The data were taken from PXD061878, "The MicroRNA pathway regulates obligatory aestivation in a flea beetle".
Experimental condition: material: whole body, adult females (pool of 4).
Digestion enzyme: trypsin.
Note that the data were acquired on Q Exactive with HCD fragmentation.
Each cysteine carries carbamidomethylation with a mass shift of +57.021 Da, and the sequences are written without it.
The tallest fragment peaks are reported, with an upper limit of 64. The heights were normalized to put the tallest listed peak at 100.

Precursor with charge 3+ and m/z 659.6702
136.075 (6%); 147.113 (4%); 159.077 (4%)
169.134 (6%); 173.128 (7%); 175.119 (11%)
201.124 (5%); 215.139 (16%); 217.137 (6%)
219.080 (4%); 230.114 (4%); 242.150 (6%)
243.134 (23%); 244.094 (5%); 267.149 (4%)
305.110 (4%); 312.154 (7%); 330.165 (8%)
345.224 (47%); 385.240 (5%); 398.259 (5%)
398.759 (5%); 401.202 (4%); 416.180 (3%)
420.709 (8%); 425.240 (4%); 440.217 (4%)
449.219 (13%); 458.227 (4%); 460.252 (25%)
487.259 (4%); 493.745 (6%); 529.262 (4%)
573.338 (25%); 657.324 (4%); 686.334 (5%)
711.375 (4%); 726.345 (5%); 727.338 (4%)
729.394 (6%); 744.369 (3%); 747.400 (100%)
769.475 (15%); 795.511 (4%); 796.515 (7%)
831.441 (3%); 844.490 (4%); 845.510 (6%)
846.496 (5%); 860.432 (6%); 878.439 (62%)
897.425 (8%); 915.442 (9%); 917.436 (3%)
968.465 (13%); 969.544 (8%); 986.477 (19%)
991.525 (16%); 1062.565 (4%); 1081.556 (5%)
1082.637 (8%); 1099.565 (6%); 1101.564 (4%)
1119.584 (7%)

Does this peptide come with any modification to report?
Nope.

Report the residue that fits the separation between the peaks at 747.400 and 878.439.
They sit 131.039 apart, and that matches methionine (M) (residue mass 131.040).

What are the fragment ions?
159.077	internal TG
173.128	internal SI-CO
175.119	y1+
201.124	internal SI
215.139	a2+
219.080	internal MS
230.114	internal ATG
242.150	internal IQ
243.134	b2+
244.094	internal QD
312.154	b3-H2O+
330.165	b3+
345.224	y3+
416.180	internal QDAT
425.240	b4-H2O+
458.227	internal ESIQ
460.252	y4+
487.259	y9-H2O++
573.338	y5+
686.334	b6+
729.394	y7-H2O+
747.400	y7+
860.432	y8-H2O+
878.439	y8+
897.425	b9-H2O+
915.442	b9+
968.465	b10-H2O+
986.477	b10+
991.525	y9+
1062.565	y10+
1081.556	b11-H2O+
1099.565	b11+
1101.564	y11-H2O+
1119.584	y11+

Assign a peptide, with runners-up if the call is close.
LESIQDATGALMSSLDGLR
How sure: almost certain, 99%

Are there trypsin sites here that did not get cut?
Zero missed sites.

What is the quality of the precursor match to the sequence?
With a calculated m/z of 659.6701, the error comes to +0.2 ppm.

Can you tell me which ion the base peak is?
The peak at m/z 747.400 is the ion y7+, which here means the last 7 residues (SSLDGLR), charge 1+.

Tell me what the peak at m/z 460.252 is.
Peak at m/z 460.252, assigned y4+: the last 4 residues (DGLR), charge 1+.